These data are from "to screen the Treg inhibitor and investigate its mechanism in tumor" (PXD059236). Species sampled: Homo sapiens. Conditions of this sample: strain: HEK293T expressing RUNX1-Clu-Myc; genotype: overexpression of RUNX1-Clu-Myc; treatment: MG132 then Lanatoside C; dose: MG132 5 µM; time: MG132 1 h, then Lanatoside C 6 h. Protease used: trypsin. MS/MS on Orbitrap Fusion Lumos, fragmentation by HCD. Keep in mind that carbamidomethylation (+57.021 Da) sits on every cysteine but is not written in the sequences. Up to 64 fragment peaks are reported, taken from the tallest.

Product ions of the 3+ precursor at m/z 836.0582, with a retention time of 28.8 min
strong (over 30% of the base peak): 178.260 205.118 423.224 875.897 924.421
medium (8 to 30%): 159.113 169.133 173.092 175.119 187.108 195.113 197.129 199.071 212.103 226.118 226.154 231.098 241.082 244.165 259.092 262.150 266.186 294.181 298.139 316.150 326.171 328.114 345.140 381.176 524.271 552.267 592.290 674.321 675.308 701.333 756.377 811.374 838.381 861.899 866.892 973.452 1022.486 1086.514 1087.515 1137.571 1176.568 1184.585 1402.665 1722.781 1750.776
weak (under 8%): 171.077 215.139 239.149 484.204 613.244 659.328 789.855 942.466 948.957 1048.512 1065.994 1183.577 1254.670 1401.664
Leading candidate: ATGDETGAKVERADGYEPPVQ[Deamidated]ESV
Match probability: 85%
Not ruled out: none
PTMs: deamidation on Q21 | Calculated mass: 2505.1507 Da | Precursor mass error: +0.8 ppm | Matched intensity: 45% | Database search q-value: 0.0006 | Protein match: Small ribosomal subunit protein eS1 (RPS3A, P61247) | Protein positions: 241-264 | Neutral mass: 2505.153 Da
Assigned peaks: 173.092: b2; 187.108: y2-H2O; 205.118: y2; 212.103: b3-H2O; 294.181: PPV internal; 316.150: y3-H2O; 326.171: PVQ[Deamidated] internal; 345.140: b4; 423.224: EPPV internal; 552.267: PPVQ[Deamidated]E internal; 659.328: y6; 701.333: b14(2+); 756.377: y7; 811.374: b16(2+); 866.892: b17-H2O(2+); 875.897: b17(2+); 924.421: b18(2+); 1022.486: b20(2+); 1401.664: b14; 1402.665: b14+i; 1722.781: a17; 1750.776: b17